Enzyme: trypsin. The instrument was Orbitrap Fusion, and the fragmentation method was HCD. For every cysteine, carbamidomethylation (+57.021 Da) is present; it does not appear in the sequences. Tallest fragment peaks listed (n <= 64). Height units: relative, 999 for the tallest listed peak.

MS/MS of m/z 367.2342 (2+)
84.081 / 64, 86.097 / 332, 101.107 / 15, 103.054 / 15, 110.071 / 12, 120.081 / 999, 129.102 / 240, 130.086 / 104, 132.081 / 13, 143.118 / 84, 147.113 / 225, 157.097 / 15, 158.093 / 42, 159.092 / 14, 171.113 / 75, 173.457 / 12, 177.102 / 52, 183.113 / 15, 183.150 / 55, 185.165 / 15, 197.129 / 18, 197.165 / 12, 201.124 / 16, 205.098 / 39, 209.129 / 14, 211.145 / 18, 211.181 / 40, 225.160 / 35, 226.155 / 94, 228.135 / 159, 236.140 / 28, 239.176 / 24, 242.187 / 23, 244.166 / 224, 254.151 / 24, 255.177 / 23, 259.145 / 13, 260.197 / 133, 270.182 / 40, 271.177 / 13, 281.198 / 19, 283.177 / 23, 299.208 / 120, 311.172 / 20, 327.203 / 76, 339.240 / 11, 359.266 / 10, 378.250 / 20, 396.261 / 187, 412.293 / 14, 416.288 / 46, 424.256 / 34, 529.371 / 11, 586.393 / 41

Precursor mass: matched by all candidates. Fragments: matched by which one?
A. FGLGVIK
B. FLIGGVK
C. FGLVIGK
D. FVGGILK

A (FGLGVIK). Counting the matched b and y ions gives 7 for A, 2 for B, 5 for C and 4 for D.

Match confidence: secure
Assignments:
  84.08 imm. K-17
  86.10 imm. L/I
  101.11 imm. K
  120.08 imm. F
  129.10 y1-18
  130.09 y1-17
  143.12 int(GL-28)
  147.11 y1
  157.10 int(GV)
  171.11 int(GL)
  177.10 a2
  205.10 b2
  228.14 int(GLG)
  242.19 y2-18
  260.20 y2
  270.18 int(LGV)
  327.20 int(GLGV)
  359.27 y3
  416.29 y4
  529.37 y5
  586.39 y6